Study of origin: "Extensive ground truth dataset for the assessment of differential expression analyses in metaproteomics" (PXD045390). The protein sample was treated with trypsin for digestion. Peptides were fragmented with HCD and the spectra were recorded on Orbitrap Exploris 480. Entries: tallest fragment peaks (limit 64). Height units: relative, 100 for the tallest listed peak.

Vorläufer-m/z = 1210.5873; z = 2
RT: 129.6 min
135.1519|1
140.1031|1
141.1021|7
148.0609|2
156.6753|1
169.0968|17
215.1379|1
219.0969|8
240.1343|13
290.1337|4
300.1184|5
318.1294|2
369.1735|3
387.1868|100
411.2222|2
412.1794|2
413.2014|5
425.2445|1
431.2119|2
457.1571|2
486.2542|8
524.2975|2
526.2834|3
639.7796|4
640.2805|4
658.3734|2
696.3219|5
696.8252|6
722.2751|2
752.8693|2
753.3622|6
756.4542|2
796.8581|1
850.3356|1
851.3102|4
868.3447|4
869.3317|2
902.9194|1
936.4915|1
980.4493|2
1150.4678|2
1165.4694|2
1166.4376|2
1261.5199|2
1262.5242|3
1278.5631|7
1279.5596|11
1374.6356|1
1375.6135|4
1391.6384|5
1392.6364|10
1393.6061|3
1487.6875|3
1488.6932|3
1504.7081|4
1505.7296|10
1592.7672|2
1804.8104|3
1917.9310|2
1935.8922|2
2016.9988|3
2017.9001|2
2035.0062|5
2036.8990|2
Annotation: [(148.06, "y1+"), (219.10, "y2+"), (290.13, "y3+"), (387.19, "y4+"), (486.25, "y5+"), (412.18, "b4+"), (868.34, "b8+"), (1165.47, "b11+"), (1278.56, "b12+"), (1391.64, "b13+"), (1504.71, "b14+"), (369.17, "y4-H2O+"), (722.28, "b7-NH3+"), (850.34, "b8-H2O+"), (851.31, "b8-NH3+"), (1261.52, "b12-NH3+"), (1487.69, "b14-NH3+"), (1804.81, "b17-NH3+"), (1917.93, "b18-NH3+"), (2017.00, "b19-NH3+"), (141.10, "internal-PA-CO"), (169.10, "internal-PA"), (215.14, "internal-TL"), (240.13, "internal-PAA"), (300.12, "internal-SET-H2O"), (318.13, "internal-SET"), (411.22, "internal-PEAI"), (431.21, "internal-ISET"), (457.16, "internal-EPDD"), (1262.52, "b12-NH3+ iso1"), (1488.69, "b14-NH3+ iso1")]
ID: QGPEPDDEPEAILISETLVPAAE (confidence 0.99)
Precursor mass error: -1.7 ppm | Cleavages seen: 11 of 22 | Precursor neutral mass: 2419.160 Da | Stretches of unproven order: Q1-E4, P5-E8, P9-A11, S15-L18